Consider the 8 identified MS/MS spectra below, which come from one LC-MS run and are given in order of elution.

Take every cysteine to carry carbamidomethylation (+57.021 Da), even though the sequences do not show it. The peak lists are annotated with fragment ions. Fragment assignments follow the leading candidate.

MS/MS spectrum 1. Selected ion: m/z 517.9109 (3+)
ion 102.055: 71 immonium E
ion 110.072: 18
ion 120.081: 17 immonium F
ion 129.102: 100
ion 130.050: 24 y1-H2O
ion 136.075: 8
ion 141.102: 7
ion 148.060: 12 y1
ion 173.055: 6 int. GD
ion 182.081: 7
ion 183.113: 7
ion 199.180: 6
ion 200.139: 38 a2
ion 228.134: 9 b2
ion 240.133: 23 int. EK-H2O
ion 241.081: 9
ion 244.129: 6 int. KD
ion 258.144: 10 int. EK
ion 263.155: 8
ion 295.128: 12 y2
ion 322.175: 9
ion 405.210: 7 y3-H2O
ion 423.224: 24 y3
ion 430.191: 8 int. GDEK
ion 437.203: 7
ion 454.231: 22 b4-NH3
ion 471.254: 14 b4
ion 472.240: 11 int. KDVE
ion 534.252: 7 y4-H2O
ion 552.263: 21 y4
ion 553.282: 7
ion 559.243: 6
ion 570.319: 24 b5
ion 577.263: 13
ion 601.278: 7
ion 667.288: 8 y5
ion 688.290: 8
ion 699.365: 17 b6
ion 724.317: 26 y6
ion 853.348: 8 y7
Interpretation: NLKDVEEGDEKFE (confidence 99%)

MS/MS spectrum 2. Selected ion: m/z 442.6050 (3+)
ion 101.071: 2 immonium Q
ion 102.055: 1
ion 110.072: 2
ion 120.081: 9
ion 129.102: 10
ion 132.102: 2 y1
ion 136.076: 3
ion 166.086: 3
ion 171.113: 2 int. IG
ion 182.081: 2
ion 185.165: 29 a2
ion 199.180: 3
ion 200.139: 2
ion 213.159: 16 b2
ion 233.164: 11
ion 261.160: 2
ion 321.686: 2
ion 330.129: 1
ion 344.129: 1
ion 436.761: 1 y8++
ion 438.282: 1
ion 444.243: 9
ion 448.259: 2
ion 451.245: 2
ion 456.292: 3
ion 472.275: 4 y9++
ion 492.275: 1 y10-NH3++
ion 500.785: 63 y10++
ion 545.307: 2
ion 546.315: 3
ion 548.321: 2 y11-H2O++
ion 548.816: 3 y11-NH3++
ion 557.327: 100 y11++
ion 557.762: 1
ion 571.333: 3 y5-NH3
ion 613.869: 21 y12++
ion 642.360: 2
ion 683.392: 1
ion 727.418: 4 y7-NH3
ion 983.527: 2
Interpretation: VLIGAQGVGRRSL (confidence 98%)

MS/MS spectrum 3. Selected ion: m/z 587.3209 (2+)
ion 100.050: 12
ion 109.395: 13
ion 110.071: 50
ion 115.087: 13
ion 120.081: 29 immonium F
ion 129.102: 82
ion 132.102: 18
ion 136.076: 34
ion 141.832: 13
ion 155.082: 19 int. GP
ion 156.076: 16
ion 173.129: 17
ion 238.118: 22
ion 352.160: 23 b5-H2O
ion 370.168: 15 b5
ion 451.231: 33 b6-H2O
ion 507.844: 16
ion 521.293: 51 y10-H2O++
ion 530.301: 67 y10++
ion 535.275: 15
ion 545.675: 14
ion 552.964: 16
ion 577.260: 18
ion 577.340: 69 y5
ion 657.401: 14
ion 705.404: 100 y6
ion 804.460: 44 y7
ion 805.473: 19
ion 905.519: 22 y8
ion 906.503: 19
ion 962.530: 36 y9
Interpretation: GGPGTVQGVVRF (confidence 99%)

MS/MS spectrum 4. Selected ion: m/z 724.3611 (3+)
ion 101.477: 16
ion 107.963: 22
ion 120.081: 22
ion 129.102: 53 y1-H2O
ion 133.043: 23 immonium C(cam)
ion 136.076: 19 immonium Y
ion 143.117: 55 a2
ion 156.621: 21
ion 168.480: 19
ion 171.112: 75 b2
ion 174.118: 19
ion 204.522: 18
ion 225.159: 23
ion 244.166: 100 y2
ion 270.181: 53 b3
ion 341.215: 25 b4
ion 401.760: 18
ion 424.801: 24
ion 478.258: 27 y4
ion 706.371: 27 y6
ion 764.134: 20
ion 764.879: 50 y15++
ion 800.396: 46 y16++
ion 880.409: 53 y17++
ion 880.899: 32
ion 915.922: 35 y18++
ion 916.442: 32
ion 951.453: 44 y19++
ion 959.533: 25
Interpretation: GLVAACAAGGQGHAMIVEAYPK (confidence 90%)

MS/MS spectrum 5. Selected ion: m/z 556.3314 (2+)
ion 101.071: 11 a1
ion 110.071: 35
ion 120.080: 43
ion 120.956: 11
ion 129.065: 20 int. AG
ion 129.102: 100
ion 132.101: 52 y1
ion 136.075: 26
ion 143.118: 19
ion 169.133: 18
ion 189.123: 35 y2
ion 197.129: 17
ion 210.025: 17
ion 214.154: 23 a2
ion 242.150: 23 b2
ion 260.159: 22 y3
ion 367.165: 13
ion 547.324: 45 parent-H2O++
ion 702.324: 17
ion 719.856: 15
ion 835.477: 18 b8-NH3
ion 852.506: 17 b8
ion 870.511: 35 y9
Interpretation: QLLGRNAVAGL (confidence 90%)

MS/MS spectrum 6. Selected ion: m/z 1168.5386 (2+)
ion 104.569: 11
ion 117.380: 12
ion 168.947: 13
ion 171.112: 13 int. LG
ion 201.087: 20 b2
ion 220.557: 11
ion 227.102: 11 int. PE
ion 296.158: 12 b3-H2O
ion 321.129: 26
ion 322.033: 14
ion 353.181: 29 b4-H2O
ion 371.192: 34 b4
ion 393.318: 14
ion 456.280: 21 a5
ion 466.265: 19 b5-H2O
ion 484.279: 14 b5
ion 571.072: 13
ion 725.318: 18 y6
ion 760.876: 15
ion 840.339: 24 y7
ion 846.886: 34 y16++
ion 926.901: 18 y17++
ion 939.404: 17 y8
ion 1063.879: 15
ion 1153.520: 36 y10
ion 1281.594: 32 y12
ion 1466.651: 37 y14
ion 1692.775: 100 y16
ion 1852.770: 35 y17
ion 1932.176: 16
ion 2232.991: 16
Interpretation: EALGLCPEGQGATLVDRGDNTY (confidence 90%)

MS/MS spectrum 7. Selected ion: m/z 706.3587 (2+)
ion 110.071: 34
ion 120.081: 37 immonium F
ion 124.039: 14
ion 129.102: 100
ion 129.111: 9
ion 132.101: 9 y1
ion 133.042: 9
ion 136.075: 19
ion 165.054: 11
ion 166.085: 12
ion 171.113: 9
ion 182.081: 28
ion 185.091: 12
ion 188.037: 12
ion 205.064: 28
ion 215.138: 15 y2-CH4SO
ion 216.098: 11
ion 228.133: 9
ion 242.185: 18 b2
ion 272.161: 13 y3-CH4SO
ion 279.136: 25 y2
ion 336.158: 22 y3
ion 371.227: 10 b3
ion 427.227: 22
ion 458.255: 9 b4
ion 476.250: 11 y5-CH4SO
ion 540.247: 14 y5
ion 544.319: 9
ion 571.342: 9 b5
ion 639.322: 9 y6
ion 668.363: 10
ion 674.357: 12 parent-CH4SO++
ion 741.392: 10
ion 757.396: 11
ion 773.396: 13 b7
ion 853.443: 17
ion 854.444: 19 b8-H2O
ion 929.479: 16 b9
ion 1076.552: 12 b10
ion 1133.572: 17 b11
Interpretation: LKESISDVGFGM[Oxidation]L (confidence 99%)

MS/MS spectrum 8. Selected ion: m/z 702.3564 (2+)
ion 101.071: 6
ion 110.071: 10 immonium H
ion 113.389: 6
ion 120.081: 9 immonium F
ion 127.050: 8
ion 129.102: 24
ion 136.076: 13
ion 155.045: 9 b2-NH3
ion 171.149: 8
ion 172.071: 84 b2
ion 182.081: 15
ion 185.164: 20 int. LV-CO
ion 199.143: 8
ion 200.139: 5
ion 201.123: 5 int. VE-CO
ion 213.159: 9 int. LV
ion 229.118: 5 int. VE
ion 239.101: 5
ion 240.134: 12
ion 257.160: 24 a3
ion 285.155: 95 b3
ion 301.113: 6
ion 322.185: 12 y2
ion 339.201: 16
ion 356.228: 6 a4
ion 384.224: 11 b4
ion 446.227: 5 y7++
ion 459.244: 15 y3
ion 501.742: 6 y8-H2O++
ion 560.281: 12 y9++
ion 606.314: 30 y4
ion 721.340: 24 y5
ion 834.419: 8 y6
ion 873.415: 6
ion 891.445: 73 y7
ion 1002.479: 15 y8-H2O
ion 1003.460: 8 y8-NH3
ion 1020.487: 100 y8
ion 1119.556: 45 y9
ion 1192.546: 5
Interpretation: GNLVEGLDFHRF (confidence 99%)

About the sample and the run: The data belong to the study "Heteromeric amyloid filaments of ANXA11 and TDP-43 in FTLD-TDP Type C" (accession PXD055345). The sample comes from Homo sapiens. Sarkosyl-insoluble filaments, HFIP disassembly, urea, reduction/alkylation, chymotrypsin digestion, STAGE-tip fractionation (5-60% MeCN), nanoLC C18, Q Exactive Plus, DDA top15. The sample: material: prefrontal cortex, sarkosyl-insoluble filament extract; clinical group: FTLD-TDP type C; extract: sarkosyl-insoluble, chymotrypsin digest; fraction: 5. The digest was prepared with chymotrypsin. MS/MS on Q Exactive Plus, fragmentation by HCD.